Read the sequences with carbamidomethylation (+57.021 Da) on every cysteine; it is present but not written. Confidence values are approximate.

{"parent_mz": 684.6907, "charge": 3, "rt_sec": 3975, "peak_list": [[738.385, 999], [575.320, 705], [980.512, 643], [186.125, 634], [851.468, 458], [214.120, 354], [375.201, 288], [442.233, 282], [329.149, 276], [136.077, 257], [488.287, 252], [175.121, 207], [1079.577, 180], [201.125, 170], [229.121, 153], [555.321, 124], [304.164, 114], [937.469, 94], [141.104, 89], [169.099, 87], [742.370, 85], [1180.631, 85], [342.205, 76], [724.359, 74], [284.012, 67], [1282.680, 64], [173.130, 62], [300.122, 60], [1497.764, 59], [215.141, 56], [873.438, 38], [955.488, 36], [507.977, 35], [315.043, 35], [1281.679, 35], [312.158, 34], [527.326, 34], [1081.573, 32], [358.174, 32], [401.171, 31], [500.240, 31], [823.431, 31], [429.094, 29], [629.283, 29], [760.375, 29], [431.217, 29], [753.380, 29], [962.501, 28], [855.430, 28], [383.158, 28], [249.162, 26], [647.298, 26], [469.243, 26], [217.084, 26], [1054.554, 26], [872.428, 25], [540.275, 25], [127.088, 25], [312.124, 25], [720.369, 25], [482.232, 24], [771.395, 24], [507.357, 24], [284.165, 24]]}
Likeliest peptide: NVDLISETTVELYSLAER (confidence 99%)
PTMs: none | Molecular formula: C89H146N22O33 | Bonds covered: 15 of 17 | From protein: Protein kinase C theta type (PRKCQ, Q04759) | Protein positions: 78-95 | Neutral mass: 2051.050 Da
Peak identities:
136.08 immonium Y
173.13 int. IS-CO
175.12 y1
186.13 a2
201.13 int. IS
214.12 b2
217.08 int. SE
229.12 int. DL
304.16 y2
312.12 b3-NH3
329.15 b3
342.21 int. DLI
358.17 y3-NH3
375.20 y3
431.22 int. ISET
442.23 b4
488.29 y4
527.33 a5
555.32 b5
575.32 y5
720.37 y6-H2O
738.39 y6
753.38 b7-H2O
771.40 b7
851.47 y7
955.49 b9-H2O
962.50 y8-H2O
980.51 y8
1054.55 b10-H2O
1079.58 y9
1180.63 y10
1281.68 y11
1497.76 y13

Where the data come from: organism=Homo sapiens. Digestion enzyme: trypsin. Acquired with HCD fragmentation.